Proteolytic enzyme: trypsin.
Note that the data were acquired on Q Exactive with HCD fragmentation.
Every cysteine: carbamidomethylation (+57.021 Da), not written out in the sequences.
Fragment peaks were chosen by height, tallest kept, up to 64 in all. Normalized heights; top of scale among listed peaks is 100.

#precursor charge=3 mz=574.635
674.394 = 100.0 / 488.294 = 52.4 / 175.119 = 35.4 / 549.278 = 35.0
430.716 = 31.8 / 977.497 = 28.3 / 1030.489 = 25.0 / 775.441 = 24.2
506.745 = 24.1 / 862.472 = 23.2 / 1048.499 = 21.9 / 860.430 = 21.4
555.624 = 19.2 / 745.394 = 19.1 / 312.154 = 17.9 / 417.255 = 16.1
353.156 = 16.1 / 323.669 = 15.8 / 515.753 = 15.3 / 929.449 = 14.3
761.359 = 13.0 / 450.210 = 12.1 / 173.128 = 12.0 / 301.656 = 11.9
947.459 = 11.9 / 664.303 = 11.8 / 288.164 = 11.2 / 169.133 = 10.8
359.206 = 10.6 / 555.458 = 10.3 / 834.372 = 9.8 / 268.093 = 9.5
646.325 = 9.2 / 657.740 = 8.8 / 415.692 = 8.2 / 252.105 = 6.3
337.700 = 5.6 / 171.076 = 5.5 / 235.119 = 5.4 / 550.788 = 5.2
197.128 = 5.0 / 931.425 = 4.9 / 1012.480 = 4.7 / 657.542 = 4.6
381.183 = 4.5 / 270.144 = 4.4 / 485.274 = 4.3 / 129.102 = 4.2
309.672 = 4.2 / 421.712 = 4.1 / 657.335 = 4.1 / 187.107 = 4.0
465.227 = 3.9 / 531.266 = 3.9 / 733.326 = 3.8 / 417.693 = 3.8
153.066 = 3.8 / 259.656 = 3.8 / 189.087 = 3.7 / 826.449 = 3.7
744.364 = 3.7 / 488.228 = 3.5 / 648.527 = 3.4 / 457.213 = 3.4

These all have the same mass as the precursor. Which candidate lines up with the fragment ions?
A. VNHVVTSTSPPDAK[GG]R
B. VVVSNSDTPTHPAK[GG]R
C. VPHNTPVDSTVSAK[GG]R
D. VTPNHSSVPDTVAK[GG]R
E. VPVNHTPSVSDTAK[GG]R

C, which is VPHNTPVDSTVSAK[GG]R. Matched b and y ions stand at 3 for A, 3 for B, 18 for C, 4 for D and 6 for E.

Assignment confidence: 0.99
Fragment assignments:
175.119 y1
417.255 y2
488.294 y3
288.164 y4(2+)
674.394 y5
337.700 y5(2+)
775.441 y6
862.472 y7
977.497 y8
197.128 b2
549.278 b5
646.325 b6
323.669 b6(2+)
745.394 b7
860.430 b8
430.716 b8(2+)
947.459 b9
1048.499 b10
531.266 b5-H2O
421.712 b8-H2O(2+)
929.449 b9-H2O
465.227 b9-H2O(2+)
1030.489 b10-H2O
515.753 b10-H2O(2+)
169.133 a2
171.076 int(ST-H2O)
187.107 int(VS)
189.087 int(ST)
235.119 int(PH)
312.154 int(PVD)
353.156 int(HNT)
450.210 int(PHNT)